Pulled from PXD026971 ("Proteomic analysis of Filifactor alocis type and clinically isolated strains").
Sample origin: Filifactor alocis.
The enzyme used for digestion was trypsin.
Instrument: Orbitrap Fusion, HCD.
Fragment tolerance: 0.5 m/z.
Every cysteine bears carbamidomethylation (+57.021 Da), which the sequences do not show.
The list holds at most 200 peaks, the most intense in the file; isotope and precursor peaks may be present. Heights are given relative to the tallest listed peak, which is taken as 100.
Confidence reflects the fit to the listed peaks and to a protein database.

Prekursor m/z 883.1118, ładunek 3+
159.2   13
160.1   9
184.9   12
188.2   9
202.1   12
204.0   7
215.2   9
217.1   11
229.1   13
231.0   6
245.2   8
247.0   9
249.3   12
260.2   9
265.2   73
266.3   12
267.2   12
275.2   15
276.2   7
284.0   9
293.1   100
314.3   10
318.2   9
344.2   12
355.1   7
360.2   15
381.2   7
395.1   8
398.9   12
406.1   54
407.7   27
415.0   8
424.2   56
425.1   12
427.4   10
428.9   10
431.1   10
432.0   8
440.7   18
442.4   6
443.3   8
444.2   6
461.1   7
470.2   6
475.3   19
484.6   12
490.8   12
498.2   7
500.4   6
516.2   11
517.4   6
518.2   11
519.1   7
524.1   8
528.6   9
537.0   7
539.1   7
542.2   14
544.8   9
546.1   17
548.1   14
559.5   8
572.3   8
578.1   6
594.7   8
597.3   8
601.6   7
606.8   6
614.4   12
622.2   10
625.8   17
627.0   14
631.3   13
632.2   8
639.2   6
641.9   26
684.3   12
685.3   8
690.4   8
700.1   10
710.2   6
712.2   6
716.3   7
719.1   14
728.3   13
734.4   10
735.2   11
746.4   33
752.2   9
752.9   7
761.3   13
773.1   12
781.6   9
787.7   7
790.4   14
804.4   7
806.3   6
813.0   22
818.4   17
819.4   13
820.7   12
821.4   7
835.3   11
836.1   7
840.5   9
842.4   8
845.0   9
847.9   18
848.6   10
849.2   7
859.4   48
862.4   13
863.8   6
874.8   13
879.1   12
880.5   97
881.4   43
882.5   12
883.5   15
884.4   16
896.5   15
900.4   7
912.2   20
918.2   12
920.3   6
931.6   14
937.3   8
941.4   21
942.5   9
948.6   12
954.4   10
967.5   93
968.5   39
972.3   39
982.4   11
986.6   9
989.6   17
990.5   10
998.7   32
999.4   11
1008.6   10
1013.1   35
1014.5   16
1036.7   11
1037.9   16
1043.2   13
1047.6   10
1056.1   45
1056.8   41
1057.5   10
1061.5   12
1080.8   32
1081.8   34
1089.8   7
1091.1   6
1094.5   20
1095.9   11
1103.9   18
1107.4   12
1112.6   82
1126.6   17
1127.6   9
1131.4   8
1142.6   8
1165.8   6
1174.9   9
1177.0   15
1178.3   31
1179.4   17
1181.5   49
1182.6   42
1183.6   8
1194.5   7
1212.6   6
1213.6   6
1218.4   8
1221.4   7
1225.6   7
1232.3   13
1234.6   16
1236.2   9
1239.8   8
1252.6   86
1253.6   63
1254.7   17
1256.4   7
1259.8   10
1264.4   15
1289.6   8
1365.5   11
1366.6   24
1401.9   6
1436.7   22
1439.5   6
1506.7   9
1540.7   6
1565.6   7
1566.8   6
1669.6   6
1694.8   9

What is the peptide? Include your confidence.
1) EYMLDDSVEEALATLSPVLHSSIK (confidence 0.99)

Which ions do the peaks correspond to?
260.2: y2+, 265.2: a2+, 293.1: b2+, 406.1: b3-H2O+, 424.2: b3+, 425.1: b3+ M+1, 537.0: b4+, 684.3: y6+, 719.1: y14++, 847.9: y16++, 862.4: y8-H2O+, 880.5: y8+, 881.4: y8+ M+1, 967.5: y9+, 968.5: y9+ M+1, 982.4: b18++, 998.7: y19++, 1056.1: y20++, 1080.8: y10+, 1107.4: b20++, 1112.6: y21++, 1178.3: y22++, 1181.5: y11+, 1182.6: y11+ M+1, 1252.6: y12+, 1253.6: y12+ M+1, 1259.8: y23++, 1436.7: y14+, 1694.8: y16+

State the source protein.
Oligopeptidase F (pepF, D6GSG9), residues 146 to 169.

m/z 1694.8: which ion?
m/z: 1694.8 | Ion: y16+ | Description: the last 16 residues (EEALATLSPVLHSSIK), charge 1+